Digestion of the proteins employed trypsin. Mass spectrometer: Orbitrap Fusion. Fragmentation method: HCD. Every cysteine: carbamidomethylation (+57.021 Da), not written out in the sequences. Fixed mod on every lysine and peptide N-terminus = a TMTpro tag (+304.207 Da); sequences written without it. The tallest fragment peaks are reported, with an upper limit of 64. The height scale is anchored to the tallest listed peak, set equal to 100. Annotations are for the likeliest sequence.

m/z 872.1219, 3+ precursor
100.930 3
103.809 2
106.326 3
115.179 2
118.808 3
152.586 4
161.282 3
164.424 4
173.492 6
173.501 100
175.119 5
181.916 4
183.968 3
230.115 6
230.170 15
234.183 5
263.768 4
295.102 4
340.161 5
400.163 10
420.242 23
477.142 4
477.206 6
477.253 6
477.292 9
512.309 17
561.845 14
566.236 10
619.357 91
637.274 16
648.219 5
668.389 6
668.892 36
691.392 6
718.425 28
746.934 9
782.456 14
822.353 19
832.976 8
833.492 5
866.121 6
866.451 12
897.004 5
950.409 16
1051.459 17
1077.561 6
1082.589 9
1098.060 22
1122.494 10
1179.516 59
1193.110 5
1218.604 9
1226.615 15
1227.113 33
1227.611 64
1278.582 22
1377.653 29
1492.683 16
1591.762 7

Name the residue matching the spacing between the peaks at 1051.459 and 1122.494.
gap=71.035; residue=alanine (A); residue mass=71.037

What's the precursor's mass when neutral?
2613.344 Da, found by subtracting 1.00728 from the m/z and multiplying the difference by 3.

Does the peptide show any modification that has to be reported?
None to report.

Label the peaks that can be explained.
[(175.119, "y1 +R"), (566.236, "y5"), (637.274, "y6 +A"), (822.353, "y8 +GQ"), (950.409, "y9 +Q"), (1051.459, "y10 +T"), (1122.494, "y11 +A"), (1179.516, "y12 +G"), (1278.582, "y13 +V"), (1377.653, "y14 +V"), (1492.683, "y15 +D"), (1591.762, "y16 +V"), (1098.060, "y19^2 +GNK"), (420.242, "b1 +D"), (512.309, "b4^2 +GNK"), (561.845, "b5^2 +V"), (619.357, "b6^2 +D"), (668.892, "b7^2 +V"), (718.425, "b8^2 +V"), (746.934, "b9^2 +G"), (782.456, "b10^2 +A"), (832.976, "b11^2 +T"), (897.004, "b12^2 +Q"), (866.121, "precursor-H2O^3"), (866.451, "precursor-NH3^3"), (230.115, "int TQ")]

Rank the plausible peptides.
1. DGNKVDVVGATQGQAGSCSR, 99%

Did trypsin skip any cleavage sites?
The number of missed sites is 1: after K4.